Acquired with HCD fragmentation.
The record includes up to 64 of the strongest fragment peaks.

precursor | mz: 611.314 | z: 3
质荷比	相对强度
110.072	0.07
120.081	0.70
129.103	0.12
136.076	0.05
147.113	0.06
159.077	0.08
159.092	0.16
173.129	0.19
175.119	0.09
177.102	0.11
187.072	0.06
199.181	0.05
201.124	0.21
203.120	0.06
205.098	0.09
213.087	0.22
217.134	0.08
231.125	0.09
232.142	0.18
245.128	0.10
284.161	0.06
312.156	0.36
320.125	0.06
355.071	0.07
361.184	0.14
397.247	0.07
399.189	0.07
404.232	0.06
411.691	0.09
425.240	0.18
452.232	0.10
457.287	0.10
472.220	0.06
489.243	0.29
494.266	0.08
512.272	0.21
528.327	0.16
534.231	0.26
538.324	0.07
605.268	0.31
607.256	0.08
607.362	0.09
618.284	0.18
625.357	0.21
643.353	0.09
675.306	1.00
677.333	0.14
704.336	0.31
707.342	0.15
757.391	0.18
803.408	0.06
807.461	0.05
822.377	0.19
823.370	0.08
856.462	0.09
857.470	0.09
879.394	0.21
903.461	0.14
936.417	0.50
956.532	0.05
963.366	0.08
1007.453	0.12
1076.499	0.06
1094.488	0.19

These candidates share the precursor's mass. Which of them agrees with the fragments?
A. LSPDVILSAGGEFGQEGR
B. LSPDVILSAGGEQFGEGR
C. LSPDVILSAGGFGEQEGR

Which one? C, LSPDVILSAGGFGEQEGR. Number of matched b and y ions: 14 for A, 12 for B and 16 for C.

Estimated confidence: 99%
Annotated peaks: 120.08 [imm F], 159.08 [internal-SA], 173.13 [a2], 175.12 [y1], 177.10 [internal-GF-28], 187.07 [internal-GE], 201.12 [b2], 205.10 [internal-GF], 213.09 [internal-PD], 232.14 [y2], 245.13 [y4^2+], 312.16 [internal-PDV], 361.18 [y3], 399.19 [internal-SPDV], 411.69 [y7^2+], 425.24 [internal-PDVI], 472.22 [y4-17], 489.24 [y4], 494.27 [b5-18], 512.27 [b5], 538.32 [internal-PDVIL], 618.28 [y5], 625.36 [b6], 675.31 [y6], 807.46 [b8-18], 822.38 [y7], 879.39 [y8], 936.42 [y9], 1007.45 [y10], 1094.49 [y11]